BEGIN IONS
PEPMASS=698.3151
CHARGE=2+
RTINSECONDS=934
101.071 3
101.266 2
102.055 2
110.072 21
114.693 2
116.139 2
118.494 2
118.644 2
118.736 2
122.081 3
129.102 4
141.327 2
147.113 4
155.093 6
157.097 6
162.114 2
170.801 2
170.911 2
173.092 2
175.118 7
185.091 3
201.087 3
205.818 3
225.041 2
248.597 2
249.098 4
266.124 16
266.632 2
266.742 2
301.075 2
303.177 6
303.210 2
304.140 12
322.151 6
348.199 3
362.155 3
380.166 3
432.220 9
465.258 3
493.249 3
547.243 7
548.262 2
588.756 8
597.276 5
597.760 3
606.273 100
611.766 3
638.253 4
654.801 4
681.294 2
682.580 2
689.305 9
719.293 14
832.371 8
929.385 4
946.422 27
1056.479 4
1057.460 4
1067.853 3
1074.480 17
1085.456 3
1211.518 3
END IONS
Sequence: SPHQNLGDDEAGR (99%)
Modified residues: none; Chemical formula: C55H86N20O23; Precursor error: -1.3 ppm; From protein: O-methyltransferase domain-containing protein (AXG93_1474s1040, A0A176WA84); Residues: 2-14; Organism: Marchantia polymorpha
Interpreted peaks:
Imm-Q: 101.071
Imm-E: 102.055
Imm-H: 110.072
a2: 157.097
internal EA-CO: 173.092
y1: 175.118
b2: 185.091
internal EA: 201.087
internal HQ: 266.124
y3: 303.177
b3-H2O: 304.140
b3: 322.151
internal HQN: 380.166
y4: 432.220
internal HQNL: 493.249
y5: 547.243
y11-NH3^2+: 597.760
y11^2+: 606.273
y12^2+: 654.801
precursor-H2O^2+: 689.305
y7: 719.293
y8: 832.371
y9: 946.422
y10-NH3: 1057.460
y10: 1074.480

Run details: Taxon: Marchantia polymorpha. Digested with trypsin. Precursors were fragmented using HCD; instrument: Q Exactive Plus.